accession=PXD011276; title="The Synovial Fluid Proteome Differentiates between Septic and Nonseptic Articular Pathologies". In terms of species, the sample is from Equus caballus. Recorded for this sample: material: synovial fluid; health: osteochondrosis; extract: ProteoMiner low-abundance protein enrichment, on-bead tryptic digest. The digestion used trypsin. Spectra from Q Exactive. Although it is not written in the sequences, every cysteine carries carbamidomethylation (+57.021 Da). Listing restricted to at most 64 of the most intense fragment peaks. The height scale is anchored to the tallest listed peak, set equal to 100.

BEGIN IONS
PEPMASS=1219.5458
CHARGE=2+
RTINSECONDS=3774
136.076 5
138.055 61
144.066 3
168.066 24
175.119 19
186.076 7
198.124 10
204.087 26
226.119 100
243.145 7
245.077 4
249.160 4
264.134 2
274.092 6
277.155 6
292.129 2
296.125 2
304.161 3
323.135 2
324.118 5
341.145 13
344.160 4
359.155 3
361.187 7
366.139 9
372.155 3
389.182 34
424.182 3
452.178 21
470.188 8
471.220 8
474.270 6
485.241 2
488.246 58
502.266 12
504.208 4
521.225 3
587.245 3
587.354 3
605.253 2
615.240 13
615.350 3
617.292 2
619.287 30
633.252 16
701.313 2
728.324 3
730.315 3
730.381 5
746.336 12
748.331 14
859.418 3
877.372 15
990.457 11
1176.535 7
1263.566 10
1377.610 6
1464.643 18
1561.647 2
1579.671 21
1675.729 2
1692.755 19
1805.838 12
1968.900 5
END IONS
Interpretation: EDPQYLLDSNSWIEEMPSER
Assignment confidence: 99%
Calculated mass: 2437.0744 Da
Intensity explained: 75%
Bonds covered: 16 of 19
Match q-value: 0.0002
Protein: C4a anaphylatoxin (LOC100059239, A0A9L0R7H5)
Species: Equus caballus
Observed mass: 2437.077 Da
Peak labels:
- y1, 175.12
- y2, 304.16
- y4, 488.25
- y5, 619.29
- y6, 748.33
- y7, 877.37
- y8, 990.46
- y9, 1176.54
- y10, 1263.57
- y11, 1377.61
- y12, 1464.64
- y13, 1579.67
- y14, 1692.76
- y15, 1805.84
- y16, 1968.90
- b2, 245.08
- b4, 470.19
- b5, 633.25
- b6, 746.34
- b7, 859.42
- y4-NH3, 471.22
- y6-H2O, 730.32
- y13-H2O, 1561.65
- y14-NH3, 1675.73
- b3-H2O, 324.12
- b4-H2O, 452.18
- b5-H2O, 615.24
- b6-H2O, 728.32
- a5, 605.25
- int(PQ-CO), 198.12
- int(PQ), 226.12
- int(YL-CO), 249.16
- int(QY-CO), 264.13
- int(YL), 277.16
- int(QY), 292.13
- int(DPQ), 341.15
- int(PQY), 389.18
- int(PQYL), 502.27
- int(DPQY), 504.21
- int(PQYLL), 615.35
- int(PQYLLD), 730.38
- Imm-Y, 136.08